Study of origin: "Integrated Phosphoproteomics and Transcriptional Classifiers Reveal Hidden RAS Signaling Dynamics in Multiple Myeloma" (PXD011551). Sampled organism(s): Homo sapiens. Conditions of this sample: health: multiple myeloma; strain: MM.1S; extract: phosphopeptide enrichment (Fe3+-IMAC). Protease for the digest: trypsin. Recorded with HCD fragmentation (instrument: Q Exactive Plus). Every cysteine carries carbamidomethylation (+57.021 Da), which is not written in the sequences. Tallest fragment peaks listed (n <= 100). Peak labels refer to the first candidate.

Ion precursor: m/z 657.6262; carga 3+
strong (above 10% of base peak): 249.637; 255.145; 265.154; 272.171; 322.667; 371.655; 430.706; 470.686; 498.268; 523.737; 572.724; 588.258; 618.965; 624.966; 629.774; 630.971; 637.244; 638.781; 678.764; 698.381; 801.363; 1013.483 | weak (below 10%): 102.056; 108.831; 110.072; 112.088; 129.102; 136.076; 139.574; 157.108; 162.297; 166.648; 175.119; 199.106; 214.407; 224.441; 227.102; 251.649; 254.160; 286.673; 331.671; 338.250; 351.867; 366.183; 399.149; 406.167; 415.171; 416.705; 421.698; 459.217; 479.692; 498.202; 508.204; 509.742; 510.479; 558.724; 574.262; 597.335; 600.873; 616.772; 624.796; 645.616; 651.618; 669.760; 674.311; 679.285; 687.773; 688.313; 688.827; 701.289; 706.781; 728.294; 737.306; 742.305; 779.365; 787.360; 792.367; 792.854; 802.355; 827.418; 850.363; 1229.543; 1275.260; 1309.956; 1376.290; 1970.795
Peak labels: imm. E at 102.056, imm. R-NH3 at 112.088, b2²⁺ at 157.108, y1 at 175.119, int PE-CO at 199.106, int PE at 227.102, y4²⁺ at 249.637, y2-H2O at 254.160, y2-NH3 at 255.145, b4-H3PO4²⁺ at 265.154, y2 at 272.171, b5-H3PO4²⁺ at 322.667, b6-H3PO4²⁺ at 366.183, b5²⁺ at 371.655, b6-H2O²⁺ at 406.167, b6²⁺ at 415.171, b7-H3PO4²⁺ at 430.706, b8-H3PO4²⁺ at 459.217, b7-H2O²⁺ at 470.686, b7²⁺ at 479.692, y4 at 498.268, b8²⁺ at 508.204, b9-H3PO4²⁺ at 523.737, b9²⁺ at 572.724, b10-H3PO4²⁺ at 588.258, y5 at 597.335, p-H3PO4³⁺ at 624.966, b10²⁺ at 637.244, b11-H3PO4²⁺ at 638.781, p-H2O³⁺ at 651.618, b11-H2O²⁺ at 678.764, b11²⁺ at 687.773, b12-H3PO4²⁺ at 688.313, y6 at 698.381, b12-H2O²⁺ at 728.294, b12²⁺ at 737.306, b5 at 742.305, b14-H3PO4²⁺ at 801.363, y7 at 827.418, b14²⁺ at 850.363, y9 at 1013.483
First choice: RRFS(+79.97)DSEGEETVPEPR [99%]
Mods: phosphorylation on S4 | Chemical formula: C78H124N25O33P | Explained intensity: 78% | Cleavages seen: 11 of 15 | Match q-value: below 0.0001 | Protein match: Battenin (CLN3, Q13286) | Protein's organism: Homo sapiens | Measured neutral mass: 1969.857 Da | Order taken from the database: F3-D5, P13-E14